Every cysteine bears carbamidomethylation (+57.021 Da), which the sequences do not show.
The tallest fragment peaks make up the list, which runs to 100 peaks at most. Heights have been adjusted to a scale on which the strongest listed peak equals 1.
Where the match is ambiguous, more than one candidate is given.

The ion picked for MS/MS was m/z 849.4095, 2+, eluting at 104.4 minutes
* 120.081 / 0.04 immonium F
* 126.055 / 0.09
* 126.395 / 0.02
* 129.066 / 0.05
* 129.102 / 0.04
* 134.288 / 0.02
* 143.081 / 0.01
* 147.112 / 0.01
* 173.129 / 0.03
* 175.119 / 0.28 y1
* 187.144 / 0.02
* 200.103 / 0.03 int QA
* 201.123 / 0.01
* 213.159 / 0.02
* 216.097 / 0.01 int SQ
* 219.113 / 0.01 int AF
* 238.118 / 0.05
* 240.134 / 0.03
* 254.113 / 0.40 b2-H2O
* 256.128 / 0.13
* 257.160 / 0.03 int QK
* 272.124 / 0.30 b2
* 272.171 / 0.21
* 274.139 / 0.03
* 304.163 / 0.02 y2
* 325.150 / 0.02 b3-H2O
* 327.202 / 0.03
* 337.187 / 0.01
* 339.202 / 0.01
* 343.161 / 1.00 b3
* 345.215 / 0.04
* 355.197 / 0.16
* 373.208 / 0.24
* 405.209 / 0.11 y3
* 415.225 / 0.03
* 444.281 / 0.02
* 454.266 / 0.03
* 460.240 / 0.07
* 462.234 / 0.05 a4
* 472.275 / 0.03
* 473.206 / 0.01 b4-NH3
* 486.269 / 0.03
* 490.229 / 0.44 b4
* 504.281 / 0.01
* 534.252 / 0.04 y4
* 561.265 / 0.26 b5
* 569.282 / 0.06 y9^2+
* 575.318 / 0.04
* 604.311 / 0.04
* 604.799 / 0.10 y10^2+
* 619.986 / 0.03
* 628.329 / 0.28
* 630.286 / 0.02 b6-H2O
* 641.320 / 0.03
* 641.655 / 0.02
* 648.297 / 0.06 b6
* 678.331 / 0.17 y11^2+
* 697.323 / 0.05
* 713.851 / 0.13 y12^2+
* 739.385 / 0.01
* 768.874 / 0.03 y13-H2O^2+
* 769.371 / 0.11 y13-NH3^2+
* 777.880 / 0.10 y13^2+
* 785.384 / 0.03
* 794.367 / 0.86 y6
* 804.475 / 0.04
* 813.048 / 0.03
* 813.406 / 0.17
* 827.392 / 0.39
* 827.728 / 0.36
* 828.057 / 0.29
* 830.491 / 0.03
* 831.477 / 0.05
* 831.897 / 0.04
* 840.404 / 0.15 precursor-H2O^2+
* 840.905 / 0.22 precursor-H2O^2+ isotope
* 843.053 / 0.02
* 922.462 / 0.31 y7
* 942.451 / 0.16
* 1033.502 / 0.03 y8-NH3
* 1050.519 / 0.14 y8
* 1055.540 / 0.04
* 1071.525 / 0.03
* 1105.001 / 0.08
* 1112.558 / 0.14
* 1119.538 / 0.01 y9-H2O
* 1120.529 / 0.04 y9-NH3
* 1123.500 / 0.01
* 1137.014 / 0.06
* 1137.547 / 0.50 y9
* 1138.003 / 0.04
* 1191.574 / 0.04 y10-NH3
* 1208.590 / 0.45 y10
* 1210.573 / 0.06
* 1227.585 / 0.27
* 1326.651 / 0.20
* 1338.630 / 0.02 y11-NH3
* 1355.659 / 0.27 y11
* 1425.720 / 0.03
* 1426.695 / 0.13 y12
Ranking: {"[Acetyl]-TQAFASQKPYETER": 0.99}
Theoretical neutral mass: 1696.8057 Da
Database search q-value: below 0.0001
Observed mass: 1696.804 Da
Probable co-eluting peptide: ATTVVDGLEGQPASPEK, 2+, precursor 849.93. Ions: y1 147.112, b3 274.139, b4 373.208, y4 460.240, b5 472.275, y6 628.329, y8 813.406, y9 942.451, y10 1055.540, b11 1071.525, y11 1112.558, y12 1227.585, b14 1326.651, y14 1425.720

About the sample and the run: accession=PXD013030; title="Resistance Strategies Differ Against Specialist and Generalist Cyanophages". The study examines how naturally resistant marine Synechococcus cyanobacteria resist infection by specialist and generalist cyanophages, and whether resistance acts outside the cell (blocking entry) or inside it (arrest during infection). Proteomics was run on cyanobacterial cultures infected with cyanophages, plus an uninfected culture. Sample conditions: organism: Synechococcus; treatment: uninfected. Digest: trypsin. Instrument: Q Exactive (fragmentation by HCD).